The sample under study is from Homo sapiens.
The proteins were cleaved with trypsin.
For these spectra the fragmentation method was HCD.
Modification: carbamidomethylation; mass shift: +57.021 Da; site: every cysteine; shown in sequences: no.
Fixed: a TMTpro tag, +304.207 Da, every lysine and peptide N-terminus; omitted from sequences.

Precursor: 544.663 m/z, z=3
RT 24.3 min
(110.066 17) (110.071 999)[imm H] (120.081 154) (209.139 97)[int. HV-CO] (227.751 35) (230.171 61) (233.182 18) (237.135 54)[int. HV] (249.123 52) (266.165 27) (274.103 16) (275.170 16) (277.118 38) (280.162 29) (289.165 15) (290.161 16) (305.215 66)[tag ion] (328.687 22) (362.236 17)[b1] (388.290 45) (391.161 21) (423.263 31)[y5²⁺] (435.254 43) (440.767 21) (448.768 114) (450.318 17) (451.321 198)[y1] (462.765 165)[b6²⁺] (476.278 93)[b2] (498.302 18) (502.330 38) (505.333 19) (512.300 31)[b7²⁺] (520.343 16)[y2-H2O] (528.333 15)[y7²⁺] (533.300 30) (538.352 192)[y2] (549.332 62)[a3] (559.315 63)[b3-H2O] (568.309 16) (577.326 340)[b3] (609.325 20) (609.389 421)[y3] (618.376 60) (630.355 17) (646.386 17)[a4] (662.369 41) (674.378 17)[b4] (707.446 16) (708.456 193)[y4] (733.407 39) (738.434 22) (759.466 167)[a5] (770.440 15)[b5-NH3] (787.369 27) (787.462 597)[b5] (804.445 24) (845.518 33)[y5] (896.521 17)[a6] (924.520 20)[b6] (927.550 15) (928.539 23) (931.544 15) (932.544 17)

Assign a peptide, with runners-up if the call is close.
GNTPLHVASK
How sure: 99%

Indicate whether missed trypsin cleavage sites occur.
There are none.

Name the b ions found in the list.
b1, b2, b3, b4, b5, b6 and b7.

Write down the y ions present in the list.
y1, y2, y3, y4, y5 and y7.

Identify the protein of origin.
ARF GTPase-activating protein GIT2 (GIT2, Q14161), residues 167 to 176.